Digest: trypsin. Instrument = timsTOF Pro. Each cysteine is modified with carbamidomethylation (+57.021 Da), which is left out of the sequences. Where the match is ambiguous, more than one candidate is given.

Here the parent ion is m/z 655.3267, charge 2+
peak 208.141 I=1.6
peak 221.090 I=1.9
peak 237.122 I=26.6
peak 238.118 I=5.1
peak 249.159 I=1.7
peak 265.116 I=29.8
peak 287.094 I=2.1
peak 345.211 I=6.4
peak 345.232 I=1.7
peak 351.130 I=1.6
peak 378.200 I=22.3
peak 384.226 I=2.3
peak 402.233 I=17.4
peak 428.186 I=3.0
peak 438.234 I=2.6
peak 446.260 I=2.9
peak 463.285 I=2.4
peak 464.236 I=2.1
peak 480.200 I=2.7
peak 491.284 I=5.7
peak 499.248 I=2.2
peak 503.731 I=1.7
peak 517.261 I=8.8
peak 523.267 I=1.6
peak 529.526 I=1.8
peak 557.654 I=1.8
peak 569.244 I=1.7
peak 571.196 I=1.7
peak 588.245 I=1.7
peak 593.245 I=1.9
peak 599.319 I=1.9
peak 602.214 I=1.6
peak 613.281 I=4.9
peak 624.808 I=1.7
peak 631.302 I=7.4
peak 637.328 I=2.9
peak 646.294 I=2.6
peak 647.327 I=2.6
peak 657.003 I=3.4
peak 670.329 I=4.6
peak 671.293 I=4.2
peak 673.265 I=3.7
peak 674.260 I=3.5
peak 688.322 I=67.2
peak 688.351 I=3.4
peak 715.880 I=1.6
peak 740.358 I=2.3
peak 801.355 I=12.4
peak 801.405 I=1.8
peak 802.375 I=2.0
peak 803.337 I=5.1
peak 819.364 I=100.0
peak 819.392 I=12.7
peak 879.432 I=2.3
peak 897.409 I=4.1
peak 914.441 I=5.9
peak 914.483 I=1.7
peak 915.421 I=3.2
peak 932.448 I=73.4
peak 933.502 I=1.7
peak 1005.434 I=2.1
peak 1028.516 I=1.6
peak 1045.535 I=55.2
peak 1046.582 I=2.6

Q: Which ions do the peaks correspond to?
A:
237.122 a_2
265.116 b_2
345.211 y_3
378.200 b_3
384.226 y_4-18
402.233 y_4
491.284 b_4
499.248 y_5-18
517.261 y_5
523.267 y_10^2
631.302 y_6
671.293 y_7-17
688.322 y_7
801.355 y_8-18
819.364 y_8
914.441 y_9-18
915.421 y_9-17
932.448 y_9
1045.535 y_10

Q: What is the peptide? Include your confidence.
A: TYLIMGNDGPTK (almost certain, 99%)

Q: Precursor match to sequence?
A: Calculation gives m/z 655.3265, hence an error of +0.4 ppm.